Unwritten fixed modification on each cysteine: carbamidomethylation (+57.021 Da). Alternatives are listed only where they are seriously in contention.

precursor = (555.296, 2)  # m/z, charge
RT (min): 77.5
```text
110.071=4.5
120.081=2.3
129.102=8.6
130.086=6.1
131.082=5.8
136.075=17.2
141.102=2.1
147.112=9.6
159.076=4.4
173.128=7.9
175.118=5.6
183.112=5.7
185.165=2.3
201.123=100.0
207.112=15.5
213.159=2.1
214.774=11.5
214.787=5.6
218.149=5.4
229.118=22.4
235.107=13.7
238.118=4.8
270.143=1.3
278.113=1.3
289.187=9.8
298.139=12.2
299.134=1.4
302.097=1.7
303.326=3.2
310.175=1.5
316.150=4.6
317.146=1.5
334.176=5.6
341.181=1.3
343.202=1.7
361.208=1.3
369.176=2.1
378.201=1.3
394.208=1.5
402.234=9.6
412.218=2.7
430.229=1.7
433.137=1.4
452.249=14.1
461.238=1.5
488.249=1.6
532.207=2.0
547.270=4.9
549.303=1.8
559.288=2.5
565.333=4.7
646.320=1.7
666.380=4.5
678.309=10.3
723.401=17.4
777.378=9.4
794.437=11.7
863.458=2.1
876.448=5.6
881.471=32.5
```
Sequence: DLSAGTLYAAK
Confidence in the match: high
Close rivals: none
Elemental formula: C49H80N12O17
Monoisotopic mass: 1108.5764 Da
Residues whose order the peaks leave open: D1-L2
Annotation: 201.123 (a2); 881.471 (y9); 229.118 (b2); 723.401 (y7); 136.075 (Y immonium); 452.249 (y4); 298.139 (b3-H2O); 794.437 (y8); 289.187 (y3); 147.112 (y1); 129.102 (y1-H2O); 130.086 (y1-NH3); 131.082 (int. SA-CO); 218.149 (y2); 565.333 (y5); 316.150 (b3); 666.380 (y6); 159.076 (int. SA); 369.176 (b4-H2O); 863.458 (y9-H2O); 317.146 (int. SAGT); 378.201 (int. TLY)
Another precursor seems to contribute: AYVVMGEDVK/2 at m/z 555.78, with 235.107 (b2); 334.176 (b3); 361.208 (y3); 547.270 (y5); 678.309 (y6); 777.378 (y7); 876.448 (y8)

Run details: Experimental condition: organism: microbial mat metagenome (Epsilon- and Gammaproteobacteria); material: filamentous microbial biofilm; setting: shallow-water marine gas vent, about 3 m depth; extract: total protein, Laemmli buffer and urea, in-gel trypsin digest; method: label-free nanoLC-MS/MS, C18, Q Exactive HF, data-dependent acquisition. Proteins were cut into peptides with trypsin.